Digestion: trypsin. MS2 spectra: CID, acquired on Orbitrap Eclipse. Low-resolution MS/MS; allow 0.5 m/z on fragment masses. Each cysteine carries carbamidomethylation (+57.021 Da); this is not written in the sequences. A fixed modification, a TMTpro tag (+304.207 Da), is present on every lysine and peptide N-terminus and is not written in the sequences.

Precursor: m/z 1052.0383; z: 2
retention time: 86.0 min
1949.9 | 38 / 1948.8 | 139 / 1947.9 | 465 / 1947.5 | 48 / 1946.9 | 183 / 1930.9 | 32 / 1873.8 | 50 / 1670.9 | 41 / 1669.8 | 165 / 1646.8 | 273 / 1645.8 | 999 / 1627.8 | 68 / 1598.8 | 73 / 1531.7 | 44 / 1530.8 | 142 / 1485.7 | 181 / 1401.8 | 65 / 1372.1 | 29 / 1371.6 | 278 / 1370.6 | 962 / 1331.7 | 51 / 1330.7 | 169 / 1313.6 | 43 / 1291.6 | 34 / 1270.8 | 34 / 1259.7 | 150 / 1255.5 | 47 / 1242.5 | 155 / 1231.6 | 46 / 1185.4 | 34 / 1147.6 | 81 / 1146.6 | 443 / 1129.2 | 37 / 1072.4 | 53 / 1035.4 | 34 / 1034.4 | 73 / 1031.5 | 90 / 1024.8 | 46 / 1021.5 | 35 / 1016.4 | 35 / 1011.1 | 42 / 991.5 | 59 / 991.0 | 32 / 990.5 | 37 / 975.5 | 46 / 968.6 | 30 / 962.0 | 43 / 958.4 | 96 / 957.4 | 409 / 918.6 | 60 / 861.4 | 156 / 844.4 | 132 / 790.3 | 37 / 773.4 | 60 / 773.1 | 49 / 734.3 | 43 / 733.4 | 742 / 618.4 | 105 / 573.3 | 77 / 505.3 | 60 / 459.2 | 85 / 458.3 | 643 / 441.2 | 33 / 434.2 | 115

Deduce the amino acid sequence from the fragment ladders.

The neutral mass calculated from the precursor m/z 1052.0383 and charge 2+ is 2102.062 Da.

For the y series, read from the C-terminus and start from water plus a proton (19.018):
y(n) 458.3: +439.3 = an unresolved gap
y(n) 573.3: +115.0 = D
y(n) 773.4: +200.1 = a gap that fits A + E, or L/I + S, or T + V (order open)
y(n) 844.4: +71.0 = A
y(n) 957.4: +113.0 = L/I
y(n) 1072.4: +115.0 = D
y(n) 1185.4: +113.0 = L/I
y(n) 1242.5: +57.1 = G
y(n) 1313.6: +71.1 = A
y(n) 1370.6: +57.0 = G
y(n) 1485.7: +115.1 = D
y(n) 1598.8: +113.1 = L/I
y(n) 1669.8: +71.0 = A
The gap from the last y ion to the whole peptide (MH+) is 433.3, which corresponds to E with the terminal +304.21

b ladder from the N-terminus, baseline proton = 1.007:
b1 434.2: +433.2 = E with the terminal +304.21
b2 505.3: +71.1 = A
b3 618.4: +113.1 = L/I
b4 733.4: +115.0 = D
b5 790.3: +56.9 = G
b6 861.4: +71.1 = A
b7 918.6: +57.2 = G
b8 1031.5: +112.9 = L/I
b9 1146.6: +115.1 = D
b10 1259.7: +113.1 = L/I
b11 1330.7: +71.0 = A
b12 1401.8: +71.1 = A
b13 1530.8: +129.0 = E
b14 1645.8: +115.0 = D
Interval from the last b ion to the full peptide (MH+ less H2O): 439.3 = an unresolved gap

Combined: EALDGAGLDLAAED[gap 439.3]. These steps give only the mass of each gap. Each L may be isoleucine.

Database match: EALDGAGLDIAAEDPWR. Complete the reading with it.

439.3 Da is PWR, whose residues add up to 439.233.
Peptide mass: 2102.060 Da (calculated).

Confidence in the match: 0.99
Peak assignments: b1+ at 434.2, y3-NH3+ at 441.2, y3+ at 458.3, y3+ iso1 at 459.2, b2+ at 505.3, y4+ at 573.3, b3+ at 618.4, b4+ at 733.4, b4+ iso1 at 734.3, y6+ at 773.4, b5+ at 790.3, y7+ at 844.4, b6+ at 861.4, b7+ at 918.6, y8+ at 957.4, y8+ iso1 at 958.4, b8+ at 1031.5, y9+ at 1072.4, b9+ at 1146.6, b9+ iso1 at 1147.6, y10+ at 1185.4, a10+ at 1231.6, y11+ at 1242.5, b10+ at 1259.7, y12+ at 1313.6, b11+ at 1330.7, b11+ iso1 at 1331.7, y13+ at 1370.6, y13+ iso1 at 1371.6, b12+ at 1401.8, y14+ at 1485.7, b13+ at 1530.8, b13+ iso1 at 1531.7, y15+ at 1598.8, b14-H2O+ at 1627.8, b14+ at 1645.8, b14+ iso1 at 1646.8, y16+ at 1669.8, y16+ iso1 at 1670.9